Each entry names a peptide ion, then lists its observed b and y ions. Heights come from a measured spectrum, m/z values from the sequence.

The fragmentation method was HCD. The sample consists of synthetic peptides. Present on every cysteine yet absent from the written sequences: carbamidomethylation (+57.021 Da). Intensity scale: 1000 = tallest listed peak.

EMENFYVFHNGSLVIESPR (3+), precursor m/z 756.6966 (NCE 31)
(175.119,90) [y1], (261.090,224) [b2], (272.172,126) [y2], (301.169,45) [y5^2], (359.204,463) [y3], (390.133,51) [b3], (488.246,532) [y4], (601.330,953) [y5], (604.823,810) [y11^2], (678.357,521) [y12^2]
(700.399,589) [y6], (727.891,315) [y13^2], (809.423,744) [y14^2], (813.483,236) [y7], (882.957,233) [y15^2], (900.515,129) [y8], (939.979,305) [y16^2], (957.536,594) [y9], (1004.500,423) [y17^2], (1071.579,1000) [y10]
(1208.638,433) [y11], (1355.707,389) [y12], (1454.775,114) [y13]

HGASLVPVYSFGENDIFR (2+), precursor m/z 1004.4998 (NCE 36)
(175.119,228) [y1], (195.088,709) [b2], (266.125,364) [b3], (322.187,81) [y2], (353.157,347) [b4], (435.271,520) [y3], (466.241,500) [b5], (550.298,56) [y4], (565.309,365) [b6], (662.362,11) [b7]
(664.341,153) [y5], (761.430,13) [b8], (793.384,18) [y6], (850.405,75) [y7], (924.494,5) [b9], (997.474,57) [y8], (1084.506,97) [y9], (1247.569,103) [y10], (1346.638,39) [y11], (1443.690,1000) [y12]
(1542.759,125) [y13], (1655.843,29) [y14], (1742.875,44) [y15], (1813.912,36) [y16], (1870.933,35) [y17]

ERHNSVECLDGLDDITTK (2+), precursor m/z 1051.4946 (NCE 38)
(147.113,900) [y1], (248.160,1000) [y2], (349.208,990) [y3], (423.210,146) [b3], (462.292,446) [y4], (537.253,134) [b4], (577.319,165) [y5], (620.772,391) [b10^2], (624.285,127) [b5], (649.283,482) [b11^2]
(705.825,119) [b12^2], (723.353,461) [b6], (820.852,427) [b14^2], (852.396,716) [b7], (1125.511,151) [b9], (1240.537,996) [b10], (1640.697,237) [b14]

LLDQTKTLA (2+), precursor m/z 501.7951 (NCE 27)
(203.139,90) [y2], (227.175,528) [b2], (331.198,24) [y6^2], (342.202,102) [b3], (388.711,33) [y7^2], (400.729,86) [b7^2], (432.282,61) [y4], (457.271,29) [b8^2], (470.261,29) [b4], (533.329,163) [y5]
(661.388,229) [y6], (699.404,45) [b6], (776.415,1000) [y7], (800.451,341) [b7], (889.499,210) [y8], (913.535,41) [b8]

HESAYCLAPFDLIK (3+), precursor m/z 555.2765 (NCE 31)
(147.113,69) [y1], (260.197,36) [y2], (267.109,75) [b2], (294.624,97) [b5^2], (354.141,12) [b3], (366.718,295) [y6^2], (373.281,45) [y3], (374.640,196) [b6^2], (402.237,36) [y7^2], (425.178,234) [b4]
(431.182,38) [b7^2], (488.308,71) [y4], (588.241,427) [b5], (635.376,77) [y5], (732.429,1000) [y6], (748.272,521) [b6], (803.466,267) [y7], (861.356,196) [b7], (916.550,99) [y8], (932.393,56) [b8]
(1076.581,10) [y9]

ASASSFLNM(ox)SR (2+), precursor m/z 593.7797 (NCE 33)
(159.076,600) [b2], (175.119,119) [y1], (230.114,58) [b3], (262.151,207) [y2], (317.146,116) [b4], (318.660,40) [y5^2], (392.195,105) [y6^2], (404.178,21) [b5], (409.186,165) [y3], (435.711,35) [y7^2]
(479.227,31) [y8^2], (514.745,7) [y9^2], (523.229,962) [y4], (551.246,24) [b6], (558.261,13) [y10^2], (636.313,1000) [y5], (664.330,8) [b7], (783.382,625) [y6], (870.414,659) [y7], (957.446,551) [y8]
(1028.483,180) [y9], (1115.515,25) [y10]

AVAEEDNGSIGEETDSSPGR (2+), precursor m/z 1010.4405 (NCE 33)
(171.113,187) [b2], (175.119,42) [y1], (232.140,24) [y2], (242.150,154) [b3], (329.193,381) [y3], (371.193,85) [b4], (416.225,137) [y4], (500.235,32) [b5], (503.257,302) [y5], (615.262,41) [b6]
(618.284,92) [y6], (719.332,193) [y7], (729.305,29) [b7], (786.326,50) [b8], (848.374,233) [y8], (873.358,39) [b9], (977.417,137) [y9], (986.443,9) [b10], (1034.438,1000) [y10], (1147.523,292) [y11]
(1234.555,144) [y12], (1291.576,255) [y13], (1405.619,119) [y14], (1520.646,102) [y15], (1649.688,40) [y16]

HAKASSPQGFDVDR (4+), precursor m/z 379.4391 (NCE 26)
(113.071,10) [b3^3], (175.119,422) [y1], (195.111,18) [y3^2], (209.103,123) [b2], (290.146,371) [y2], (291.653,33) [b6^2], (337.198,21) [b3], (340.180,23) [b7^2], (389.214,505) [y3], (404.209,115) [b8^2]
(432.720,266) [b9^2], (495.267,21) [b5], (504.241,1000) [y4], (506.254,51) [b10^2], (563.767,67) [b11^2], (582.299,70) [b6], (651.310,61) [y5], (708.331,106) [y6]

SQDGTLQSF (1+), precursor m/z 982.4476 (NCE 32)
(166.086,369) [y1], (216.098,1000) [b2], (253.118,154) [y2], (331.125,371) [b3], (381.177,260) [y3], (388.146,89) [b4], (489.194,361) [b5], (602.278,295) [b6]